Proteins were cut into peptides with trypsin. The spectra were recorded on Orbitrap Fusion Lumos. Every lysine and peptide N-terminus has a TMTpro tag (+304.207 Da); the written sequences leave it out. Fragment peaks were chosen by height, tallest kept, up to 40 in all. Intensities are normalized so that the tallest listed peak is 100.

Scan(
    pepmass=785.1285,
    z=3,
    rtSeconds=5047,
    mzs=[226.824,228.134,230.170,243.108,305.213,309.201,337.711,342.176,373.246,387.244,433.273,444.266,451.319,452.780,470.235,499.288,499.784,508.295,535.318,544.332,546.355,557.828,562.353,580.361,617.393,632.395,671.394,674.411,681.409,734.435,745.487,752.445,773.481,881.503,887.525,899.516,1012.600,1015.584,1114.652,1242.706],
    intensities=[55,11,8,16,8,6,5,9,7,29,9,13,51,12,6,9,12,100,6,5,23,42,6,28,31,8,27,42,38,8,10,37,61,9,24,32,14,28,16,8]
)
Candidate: QLAGVNQVQVLFATEK (confident)
PTMs: only the fixed ones | Chemical formula: C94[13C]14H179N23[15N]4O30 | Share of listed intensity explained: 61% | Bond coverage: 15 of 15 | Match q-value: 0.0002 | Residues whose order the peaks leave open: none
Annotated peaks: 228.134 internal QV, 243.108 internal NQ, 305.213 cleaved tag, 342.176 internal VNQ, 433.273 b1, 451.319 y1, 470.235 internal NQVQ, 546.355 b2, 562.353 y2-H2O, 580.361 y2, 617.393 b3, 674.411 b4, 681.409 y3, 734.435 y4-H2O, 745.487 a5, 752.445 y4, 773.481 b5, 881.503 y5-H2O, 887.525 b6, 899.516 y5, 1012.600 y6, 1015.584 b7, 1114.652 b8, 1242.706 b9